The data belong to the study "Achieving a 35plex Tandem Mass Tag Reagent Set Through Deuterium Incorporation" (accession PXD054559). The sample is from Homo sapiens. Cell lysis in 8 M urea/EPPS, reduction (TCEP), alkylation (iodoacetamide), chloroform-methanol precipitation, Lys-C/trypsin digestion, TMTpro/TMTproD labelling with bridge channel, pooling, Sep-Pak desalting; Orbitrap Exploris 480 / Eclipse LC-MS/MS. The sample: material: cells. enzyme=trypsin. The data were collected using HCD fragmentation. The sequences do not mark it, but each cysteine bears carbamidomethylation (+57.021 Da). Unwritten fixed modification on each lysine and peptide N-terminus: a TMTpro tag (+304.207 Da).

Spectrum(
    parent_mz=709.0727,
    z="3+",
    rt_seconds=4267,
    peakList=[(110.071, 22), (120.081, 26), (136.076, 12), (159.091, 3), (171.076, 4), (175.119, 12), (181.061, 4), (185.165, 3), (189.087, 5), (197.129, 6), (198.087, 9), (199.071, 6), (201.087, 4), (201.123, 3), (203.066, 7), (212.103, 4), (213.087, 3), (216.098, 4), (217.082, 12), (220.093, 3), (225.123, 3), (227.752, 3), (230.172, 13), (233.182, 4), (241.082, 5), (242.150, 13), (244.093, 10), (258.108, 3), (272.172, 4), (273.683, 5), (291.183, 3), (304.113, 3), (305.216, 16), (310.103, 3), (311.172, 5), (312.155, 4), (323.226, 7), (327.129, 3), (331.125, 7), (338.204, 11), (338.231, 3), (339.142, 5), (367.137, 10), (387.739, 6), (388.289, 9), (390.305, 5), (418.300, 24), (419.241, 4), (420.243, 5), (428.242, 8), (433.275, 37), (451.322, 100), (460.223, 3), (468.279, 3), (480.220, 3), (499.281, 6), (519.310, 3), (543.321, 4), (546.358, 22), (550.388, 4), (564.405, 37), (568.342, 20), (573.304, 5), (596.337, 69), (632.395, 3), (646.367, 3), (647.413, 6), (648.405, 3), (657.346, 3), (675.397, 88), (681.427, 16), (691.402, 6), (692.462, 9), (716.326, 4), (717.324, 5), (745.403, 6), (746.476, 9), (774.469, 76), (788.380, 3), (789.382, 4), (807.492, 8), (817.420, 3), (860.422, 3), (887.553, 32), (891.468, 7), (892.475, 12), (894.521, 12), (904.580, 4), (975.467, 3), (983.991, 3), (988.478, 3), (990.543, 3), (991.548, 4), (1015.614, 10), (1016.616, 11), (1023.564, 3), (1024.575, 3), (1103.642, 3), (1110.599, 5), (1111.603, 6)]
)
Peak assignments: 451.322 y1 +K, 564.405 y2 +L, 692.462 y3 +Q, 807.492 y4 +D, 894.521 y5 +S, 1023.564 y6 +E, 1110.599 y7 +S, 418.300 b1 +L, 546.358 b2 +Q, 675.397 b3 +E, 774.469 b4 +V, 887.553 b5 +L, 1015.614 b6 +Q, 390.305 a1, 746.476 a4, 189.087 int. SE-CO, 198.087 int. QS-H2O, 199.071 int. SE-H2O, 203.066 int. SD, 216.098 int. QS, 217.082 int. SE, 242.150 int. LQ, 244.093 int. DQ, 258.108 int. QE, 304.113 int. SES, 331.125 int. SDQ, 305.216 intact tag, 1016.616 b6 M+1, 1024.575 y6 M+1, 1111.603 y7 M+1
Suggested sequence: LQEVLQSESDQLK
Estimated probability: 99%
Modifications: only the fixed ones | Monoisotopic mass: 2124.1923 Da | Precursor mass error: +1.8 ppm | Explained intensity: 53% | Backbone bonds with an ion: 12 of 12 | Neutral mass: 2124.196 Da | Order not fixed by the main ion series: none